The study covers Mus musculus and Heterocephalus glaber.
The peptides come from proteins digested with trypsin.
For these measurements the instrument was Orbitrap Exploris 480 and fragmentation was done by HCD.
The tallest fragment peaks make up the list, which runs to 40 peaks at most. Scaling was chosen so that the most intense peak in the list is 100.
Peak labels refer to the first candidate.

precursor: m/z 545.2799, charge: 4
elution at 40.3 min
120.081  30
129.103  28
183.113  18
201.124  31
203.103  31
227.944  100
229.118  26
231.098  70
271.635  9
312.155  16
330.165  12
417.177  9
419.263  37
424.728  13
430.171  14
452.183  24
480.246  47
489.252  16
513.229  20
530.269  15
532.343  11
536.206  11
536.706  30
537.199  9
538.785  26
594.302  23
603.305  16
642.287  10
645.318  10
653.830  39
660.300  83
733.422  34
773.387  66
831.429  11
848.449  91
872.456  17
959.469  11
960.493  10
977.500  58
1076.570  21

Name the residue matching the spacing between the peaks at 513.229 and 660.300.
That is a gap of 147.071, so it matches phenylalanine (F) (residue mass 147.068).

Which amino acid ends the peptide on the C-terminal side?
K (lysine).

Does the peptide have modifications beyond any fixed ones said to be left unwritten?
Yes. Present: deamidation on N13.

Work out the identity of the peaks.
419.263 is y4, 532.343 is y5, 733.422 is y8, 848.449 is y9, 424.728 is y9^2, 977.500 is y10, 489.252 is y10^2, 1076.570 is y11, 538.785 is y11^2, 603.305 is y12^2, 653.830 is y13^2, 594.302 is y17^3, 513.229 is b5, 660.300 is b6, 773.387 is b7, 872.456 is b8, 129.103 is y1-18, 831.429 is y9-17, 959.469 is y10-18, 480.246 is y10-18^2, 530.269 is y11-17^2, 645.318 is y13-17^2, 642.287 is b6-18, 183.113 is internal-VT-18, 201.124 is internal-VT, 203.103 is internal-TE-28, 229.118 is internal-EV, 231.098 is internal-TE, 312.155 is internal-VTE-18, 330.165 is internal-VTE, 417.177 is internal-GPDF, 120.081 is Imm-F

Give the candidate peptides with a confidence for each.
- DKGPDFLVTEVEN[+0.9840]GGSLGSKK - confident

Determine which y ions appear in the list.
y4, y5, y8, y9, y10, y11, y12, y13 and y17.

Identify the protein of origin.
Pyruvate kinase (GW7_06053, G5BHB1, Heterocephalus glaber), residues 278 to 298; number of other genes with the same peptide: 1.

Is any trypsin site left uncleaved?
The chain stayed uncut after K2 and K20, which makes 2.